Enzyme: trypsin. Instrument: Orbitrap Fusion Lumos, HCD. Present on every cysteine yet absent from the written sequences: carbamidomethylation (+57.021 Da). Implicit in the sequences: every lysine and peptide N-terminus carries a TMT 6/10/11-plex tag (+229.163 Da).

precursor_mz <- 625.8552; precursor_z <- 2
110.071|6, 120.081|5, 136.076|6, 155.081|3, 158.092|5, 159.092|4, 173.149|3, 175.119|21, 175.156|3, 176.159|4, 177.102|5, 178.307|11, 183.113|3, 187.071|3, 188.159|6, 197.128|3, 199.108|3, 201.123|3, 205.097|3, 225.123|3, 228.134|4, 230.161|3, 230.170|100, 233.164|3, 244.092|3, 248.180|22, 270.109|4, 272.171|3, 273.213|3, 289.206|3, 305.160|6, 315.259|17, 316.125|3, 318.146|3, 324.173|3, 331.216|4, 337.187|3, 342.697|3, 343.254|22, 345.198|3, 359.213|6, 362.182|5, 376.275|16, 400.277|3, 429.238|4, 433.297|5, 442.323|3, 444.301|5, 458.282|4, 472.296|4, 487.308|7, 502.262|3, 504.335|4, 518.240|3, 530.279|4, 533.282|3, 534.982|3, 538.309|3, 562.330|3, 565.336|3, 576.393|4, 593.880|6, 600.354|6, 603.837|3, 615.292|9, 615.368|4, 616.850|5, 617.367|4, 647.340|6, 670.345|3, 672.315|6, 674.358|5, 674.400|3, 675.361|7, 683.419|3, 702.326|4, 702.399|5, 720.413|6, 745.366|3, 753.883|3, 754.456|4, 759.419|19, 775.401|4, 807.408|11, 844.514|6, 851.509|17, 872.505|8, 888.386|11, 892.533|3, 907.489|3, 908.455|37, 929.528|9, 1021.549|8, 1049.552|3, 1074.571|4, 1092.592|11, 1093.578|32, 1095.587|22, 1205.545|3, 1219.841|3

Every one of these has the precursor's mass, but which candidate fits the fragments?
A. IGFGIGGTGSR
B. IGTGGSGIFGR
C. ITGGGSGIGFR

C, sequence ITGGGSGIGFR.

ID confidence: 99%
Peak labels: imm F (120.081) | y1-NH3 (158.092) | y1 (175.119) | GIG internal (228.134) | cleaved tag (230.170) | y2-NH3 (305.160) | a1 (315.259) | b1 (343.254) | y3-NH3 (362.182) | b2 (444.301) | b5 (615.368) | parent-H2O 2+ (616.850) | a6 (674.400) | y7-H2O (675.361) | b6 (702.399) | b7 (759.419) | y9 (807.408) | a8 (844.514) | b8 (872.505) | y10 (908.455) | b9 (929.528)